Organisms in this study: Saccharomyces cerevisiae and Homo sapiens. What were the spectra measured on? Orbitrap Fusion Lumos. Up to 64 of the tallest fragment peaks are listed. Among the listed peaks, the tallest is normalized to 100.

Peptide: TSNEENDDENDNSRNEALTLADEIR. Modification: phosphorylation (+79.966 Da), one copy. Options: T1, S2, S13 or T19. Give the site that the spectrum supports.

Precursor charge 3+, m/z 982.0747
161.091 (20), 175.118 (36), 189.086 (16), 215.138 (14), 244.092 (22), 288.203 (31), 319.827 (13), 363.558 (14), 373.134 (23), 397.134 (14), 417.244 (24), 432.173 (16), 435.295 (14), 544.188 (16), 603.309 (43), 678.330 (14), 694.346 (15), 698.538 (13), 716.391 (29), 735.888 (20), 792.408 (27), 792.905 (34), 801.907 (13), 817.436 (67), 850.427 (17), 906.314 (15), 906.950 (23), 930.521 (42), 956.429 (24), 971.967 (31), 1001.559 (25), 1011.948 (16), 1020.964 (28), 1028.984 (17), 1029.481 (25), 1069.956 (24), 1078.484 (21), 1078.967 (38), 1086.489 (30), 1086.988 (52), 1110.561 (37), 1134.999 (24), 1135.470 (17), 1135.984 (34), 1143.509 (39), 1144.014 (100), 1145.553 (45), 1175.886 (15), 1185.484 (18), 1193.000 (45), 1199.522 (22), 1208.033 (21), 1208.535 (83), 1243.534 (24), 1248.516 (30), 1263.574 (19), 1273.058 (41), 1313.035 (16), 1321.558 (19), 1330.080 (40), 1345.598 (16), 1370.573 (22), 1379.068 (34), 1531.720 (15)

So it is S13: TSNEENDDENDNS[Phospho]RNEALTLADEIR. Supporting ion data: y7 at 817.436, y8 at 930.521 and y9 at 1001.559. Fit: S13, not T19. There is a fit between b4 at 432.173, y19^2 at 1135.470 and y22^2 at 1321.558 and S13, and none between b4 at 432.173, y19^2 at 1135.470 and y22^2 at 1321.558 and S2. Take b4 at 432.173, y19^2 at 1135.470 and y22^2 at 1321.558: this evidence fits S13 and not T1.

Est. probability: 99%
Assigned peaks:
- 1144.014: y20-H3PO4^2 isotope
- 817.436: y7
- 1086.988: y19-H3PO4^2 isotope
- 603.309: y5
- 930.521: y8
- 1143.509: y20-H3PO4^2
- 175.118: y1
- 792.905: y14-H3PO4^2 isotope
- 1135.984: y19^2 isotope
- 288.203: y2
- 1248.516: y21-NH3^2
- 1086.489: y19-H3PO4^2
- 716.391: y6
- 792.408: y14-H3PO4^2
- 1001.559: y9
- 1029.481: y18-H3PO4^2 isotope
- 417.244: y3
- 906.950: y16-H3PO4^2
- 373.134: internal NEE
- 1208.033: y21-H3PO4^2
- 161.091: a2
- 1321.558: y22^2
- 1028.984: y18-H3PO4^2
- 1135.470: y19^2
- 544.188: b5-NH3
- 432.173: b4
- 189.086: b2
- 1313.035: y22-NH3^2
- 1011.948: y17-NH3^2